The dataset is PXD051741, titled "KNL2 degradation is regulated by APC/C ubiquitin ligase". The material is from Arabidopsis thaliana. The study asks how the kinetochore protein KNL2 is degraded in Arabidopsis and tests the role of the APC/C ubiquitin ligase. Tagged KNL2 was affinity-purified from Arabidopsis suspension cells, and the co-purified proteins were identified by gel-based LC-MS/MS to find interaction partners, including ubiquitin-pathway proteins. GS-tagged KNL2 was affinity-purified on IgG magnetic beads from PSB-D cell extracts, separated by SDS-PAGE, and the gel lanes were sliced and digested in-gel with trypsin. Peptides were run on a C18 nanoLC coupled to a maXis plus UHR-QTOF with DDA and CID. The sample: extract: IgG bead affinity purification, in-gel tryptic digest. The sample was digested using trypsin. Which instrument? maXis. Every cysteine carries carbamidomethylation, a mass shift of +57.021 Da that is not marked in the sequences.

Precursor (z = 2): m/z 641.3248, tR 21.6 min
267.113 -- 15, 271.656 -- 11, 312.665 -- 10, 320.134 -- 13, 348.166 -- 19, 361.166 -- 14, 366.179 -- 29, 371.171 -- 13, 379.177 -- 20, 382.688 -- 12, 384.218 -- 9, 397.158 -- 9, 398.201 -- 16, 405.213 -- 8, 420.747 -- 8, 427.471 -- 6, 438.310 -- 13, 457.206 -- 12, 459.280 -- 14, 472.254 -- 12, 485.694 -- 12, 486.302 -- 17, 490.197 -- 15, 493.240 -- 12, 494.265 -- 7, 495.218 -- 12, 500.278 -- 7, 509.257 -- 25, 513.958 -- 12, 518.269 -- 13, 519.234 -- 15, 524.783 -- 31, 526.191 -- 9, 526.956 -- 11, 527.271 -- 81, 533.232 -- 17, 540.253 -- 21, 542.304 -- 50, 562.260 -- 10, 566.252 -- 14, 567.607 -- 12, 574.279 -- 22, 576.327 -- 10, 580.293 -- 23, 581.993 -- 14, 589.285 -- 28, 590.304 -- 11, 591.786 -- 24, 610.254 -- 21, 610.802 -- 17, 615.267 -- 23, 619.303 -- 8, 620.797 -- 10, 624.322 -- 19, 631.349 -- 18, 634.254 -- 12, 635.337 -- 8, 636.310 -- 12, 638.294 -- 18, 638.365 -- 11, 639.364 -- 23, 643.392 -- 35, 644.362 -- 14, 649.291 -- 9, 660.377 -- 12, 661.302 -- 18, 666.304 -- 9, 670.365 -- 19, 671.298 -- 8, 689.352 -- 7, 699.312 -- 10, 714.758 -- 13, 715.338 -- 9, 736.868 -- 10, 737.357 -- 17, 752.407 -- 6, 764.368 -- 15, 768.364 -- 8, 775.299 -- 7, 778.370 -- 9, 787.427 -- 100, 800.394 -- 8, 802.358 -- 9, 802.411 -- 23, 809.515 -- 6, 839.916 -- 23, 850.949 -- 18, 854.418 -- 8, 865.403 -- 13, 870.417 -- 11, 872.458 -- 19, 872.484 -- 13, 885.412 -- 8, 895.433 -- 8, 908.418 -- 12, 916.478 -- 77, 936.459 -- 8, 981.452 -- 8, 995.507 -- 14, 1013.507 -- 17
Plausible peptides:
  VEHEATETPLR | confident
PTMs: none; Formula: C54H88N16O20; Calculated monoisotopic mass: 1280.6361 Da; Matched intensity: 24%; Bonds covered: 6 of 10; Neutral mass: 1280.635 Da; Peptide ends: one end was not made by the enzyme
Assignments:
m/z 348.17: b3-H2O
m/z 366.18: b3
m/z 486.30: y4
m/z 495.22: b4
m/z 518.27: y9-H2O++
m/z 527.27: y9++
m/z 566.25: b5
m/z 591.79: y10++
m/z 649.29: b6-H2O
m/z 787.43: y7
m/z 916.48: y8